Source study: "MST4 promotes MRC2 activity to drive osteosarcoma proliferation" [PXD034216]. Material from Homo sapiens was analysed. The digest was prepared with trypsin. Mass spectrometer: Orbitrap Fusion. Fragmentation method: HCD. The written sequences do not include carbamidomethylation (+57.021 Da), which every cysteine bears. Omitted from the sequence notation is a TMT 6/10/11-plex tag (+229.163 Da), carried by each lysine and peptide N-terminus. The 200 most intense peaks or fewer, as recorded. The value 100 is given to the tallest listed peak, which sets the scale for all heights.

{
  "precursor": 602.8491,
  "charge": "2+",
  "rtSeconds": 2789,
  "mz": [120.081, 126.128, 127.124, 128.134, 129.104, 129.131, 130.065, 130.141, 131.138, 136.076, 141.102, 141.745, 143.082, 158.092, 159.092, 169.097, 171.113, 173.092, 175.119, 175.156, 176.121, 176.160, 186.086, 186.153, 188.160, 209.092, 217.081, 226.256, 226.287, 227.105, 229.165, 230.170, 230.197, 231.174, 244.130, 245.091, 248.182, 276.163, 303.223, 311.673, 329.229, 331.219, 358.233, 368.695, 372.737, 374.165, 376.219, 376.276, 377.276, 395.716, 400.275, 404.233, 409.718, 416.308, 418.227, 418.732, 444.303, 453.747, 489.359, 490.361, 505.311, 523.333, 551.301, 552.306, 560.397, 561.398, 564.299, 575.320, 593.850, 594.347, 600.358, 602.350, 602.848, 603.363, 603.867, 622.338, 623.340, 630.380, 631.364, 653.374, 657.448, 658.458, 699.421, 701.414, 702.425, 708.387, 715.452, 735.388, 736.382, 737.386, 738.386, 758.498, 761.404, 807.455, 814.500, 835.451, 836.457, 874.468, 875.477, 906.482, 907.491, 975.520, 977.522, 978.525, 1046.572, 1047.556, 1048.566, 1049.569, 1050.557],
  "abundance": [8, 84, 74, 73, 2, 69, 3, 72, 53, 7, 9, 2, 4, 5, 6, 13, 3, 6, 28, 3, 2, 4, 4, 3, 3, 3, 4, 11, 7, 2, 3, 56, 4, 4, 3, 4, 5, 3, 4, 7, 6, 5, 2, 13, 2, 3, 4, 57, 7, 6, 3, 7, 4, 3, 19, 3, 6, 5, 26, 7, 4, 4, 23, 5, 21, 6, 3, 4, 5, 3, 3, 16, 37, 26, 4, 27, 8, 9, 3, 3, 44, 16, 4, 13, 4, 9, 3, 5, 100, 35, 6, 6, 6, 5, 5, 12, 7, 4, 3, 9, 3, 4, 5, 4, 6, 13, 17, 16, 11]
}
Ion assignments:
- y1 +R, 175.119
- y5, 575.320
- y6 +W, 761.404
- y7 +L, 874.468
- b1 +T, 331.219
- b2 +L, 444.303
- b3 +W, 630.380
- b4 +A, 701.414
- b5 +L, 814.500
- y1-NH3, 158.092
- y3-NH3, 374.165
- y4-NH3++, 244.130
- a1, 303.223
- a2, 416.308
- prec-H2O++, 593.850
- prec++, 602.848
- immonium W, 159.092
- whole tag, 230.170
- tag reporter, 126.128
- tag reporter, 127.124
- tag reporter, 128.134
- tag reporter, 129.131
- tag reporter, 130.141
- tag reporter, 131.138
- y1 iso1, 176.121
- whole tag iso1, 231.174
- prec-H2O++ iso1, 594.347
- y7 iso1, 875.477
Suggested sequence: TLWALSER, good
Formula: C52[13C]4H90N13[15N]O15 | Share of listed intensity explained: 44% | Bond coverage: 6 of 7 | Protein match: WW domain-containing oxidoreductase (WWOX, Q9NZC7) | Order taken from the database: S6-E7